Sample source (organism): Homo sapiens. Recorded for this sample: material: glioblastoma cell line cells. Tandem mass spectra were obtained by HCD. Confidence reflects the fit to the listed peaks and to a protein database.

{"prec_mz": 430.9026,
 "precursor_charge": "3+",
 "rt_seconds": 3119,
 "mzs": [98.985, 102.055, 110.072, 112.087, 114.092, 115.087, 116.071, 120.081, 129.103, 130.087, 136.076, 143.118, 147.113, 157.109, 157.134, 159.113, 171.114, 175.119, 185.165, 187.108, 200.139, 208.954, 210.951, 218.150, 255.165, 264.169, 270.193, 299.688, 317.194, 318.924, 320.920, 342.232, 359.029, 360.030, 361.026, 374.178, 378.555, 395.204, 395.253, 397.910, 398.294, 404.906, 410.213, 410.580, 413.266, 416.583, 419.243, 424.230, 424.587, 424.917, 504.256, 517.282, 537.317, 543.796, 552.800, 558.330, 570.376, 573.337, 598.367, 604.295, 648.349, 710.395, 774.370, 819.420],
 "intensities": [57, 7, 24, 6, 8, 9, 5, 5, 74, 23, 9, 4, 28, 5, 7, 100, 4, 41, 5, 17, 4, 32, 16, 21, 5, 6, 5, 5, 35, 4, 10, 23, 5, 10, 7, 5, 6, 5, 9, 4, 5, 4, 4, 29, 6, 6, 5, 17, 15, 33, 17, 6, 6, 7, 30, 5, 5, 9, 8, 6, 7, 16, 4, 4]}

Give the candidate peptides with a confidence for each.
#1 SVASVHHANGLAK 99%

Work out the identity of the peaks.
147.113 y1
218.150 y2
573.337 y6
710.395 y7
424.230 y8++
517.282 y10++
552.800 y11++
187.108 b2
395.204 b8++
129.103 y1-H2O
130.087 y1-NH3
200.139 y2-H2O
543.796 y11-H2O++
159.113 a2
110.072 imm. H

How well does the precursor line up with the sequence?
The m/z calculates to 430.9020, so the error is +1.5 ppm.

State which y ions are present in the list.
y1, y2, y6, y7, y8, y10 and y11.

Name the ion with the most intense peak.
m/z 159.113 = a2; the first 2 residues (SV), charge 1+, minus CO.